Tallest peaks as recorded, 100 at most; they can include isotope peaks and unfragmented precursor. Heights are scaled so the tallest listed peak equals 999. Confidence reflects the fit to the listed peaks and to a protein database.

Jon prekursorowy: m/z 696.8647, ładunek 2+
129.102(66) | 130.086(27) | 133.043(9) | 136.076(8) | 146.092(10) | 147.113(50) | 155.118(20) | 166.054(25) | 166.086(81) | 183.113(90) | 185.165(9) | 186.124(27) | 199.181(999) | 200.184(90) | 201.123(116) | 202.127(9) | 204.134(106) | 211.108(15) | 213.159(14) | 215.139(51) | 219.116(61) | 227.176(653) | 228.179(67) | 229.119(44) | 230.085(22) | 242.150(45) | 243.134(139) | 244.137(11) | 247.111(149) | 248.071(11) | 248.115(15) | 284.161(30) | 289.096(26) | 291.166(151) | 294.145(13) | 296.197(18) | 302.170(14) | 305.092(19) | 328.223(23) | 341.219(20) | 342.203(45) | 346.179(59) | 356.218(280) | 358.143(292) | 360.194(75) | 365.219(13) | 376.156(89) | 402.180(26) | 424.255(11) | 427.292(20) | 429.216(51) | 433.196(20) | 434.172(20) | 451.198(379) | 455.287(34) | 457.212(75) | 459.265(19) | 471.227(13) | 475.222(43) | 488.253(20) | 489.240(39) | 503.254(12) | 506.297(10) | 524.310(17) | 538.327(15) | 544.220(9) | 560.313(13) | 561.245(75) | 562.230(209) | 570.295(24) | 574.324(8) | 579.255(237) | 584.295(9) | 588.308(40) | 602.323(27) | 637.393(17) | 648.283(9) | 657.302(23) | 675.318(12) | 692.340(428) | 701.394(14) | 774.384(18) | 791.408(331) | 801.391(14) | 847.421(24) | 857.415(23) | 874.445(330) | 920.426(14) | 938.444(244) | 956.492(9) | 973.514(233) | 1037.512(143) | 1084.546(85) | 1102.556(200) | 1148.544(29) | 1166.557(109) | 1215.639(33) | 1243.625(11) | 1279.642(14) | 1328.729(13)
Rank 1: LLEVM[+15.9949]VLQC[+57.0215]SGK
Certainty: near certain
Alternative assignments: none
Modified residues: oxidation on M5 and carbamidomethylation on C9
Formula: C59H105N15O19S2
Precursor mass error: -0.3 ppm
Residues whose order the peaks leave open: none
Fragment ions:
129.10,y1-H2O
130.09,y1-NH3
133.04,C(cam) immonium
147.11,y1
185.17,internal-VL-CO
186.12,y2-H2O
199.18,a2
200.18,a2+i
201.12,internal-EV-CO
202.13,internal-EV-CO+i
204.13,y2
211.11,internal-EV-H2O
213.16,internal-VL
215.14,internal-LE-CO
219.12,internal-VM[+15.9949]-CO
227.18,b2
228.18,b2+i
229.12,internal-EV
242.15,internal-LQ
243.13,internal-LE
244.14,internal-LE+i
247.11,internal-VM[+15.9949]
248.07,internal-C[+57.0215]S
248.12,internal-VM[+15.9949]+i
289.10,internal-QC[+57.0215]
291.17,y3
305.09,internal-C[+57.0215]SG
328.22,a3
341.22,internal-VLQ
342.20,internal-LEV
346.18,internal-VM[+15.9949]V
356.22,b3
358.14,internal-EVM[+15.9949]-H2O
360.19,internal-M[+15.9949]VL
376.16,internal-EVM[+15.9949]
402.18,internal-LQC[+57.0215]
427.29,a4
434.17,y4-NH3
451.20,y4
455.29,b4
459.27,internal-VM[+15.9949]VL
475.22,internal-EVM[+15.9949]V
488.25,internal-M[+15.9949]VLQ
489.24,internal-LEVM[+15.9949]
538.33,b5-CH4SO
561.25,y5-H2O
562.23,y5-NH3
574.32,a5
579.26,y5
602.32,b5
637.39,b6-CH4SO
675.32,y6-NH3
692.34,y6
701.39,b6
774.38,y7-NH3
791.41,y7
874.45,y8-CH4SO
920.43,y8-H2O
938.44,y8
973.51,y9-CH4SO
1037.51,y9
1084.55,b9-H2O
1102.56,b9
1148.54,y10-H2O
1166.56,y10
1215.64,y11-CH4SO
1279.64,y11

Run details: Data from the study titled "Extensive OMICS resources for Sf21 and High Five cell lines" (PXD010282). The study's record names Spodoptera frugiperda and Trichoplusia ni. Sample details: strain: Sf21; material: cells; extract: tryptic peptides, high pH reversed-phase prefractionated; method: MaxQuant Andromeda peak list, HCD FTMS. Cleaved with trypsin. Multiply charged fragments may be listed at their singly charged m/z, since the data were charge-deconvoluted.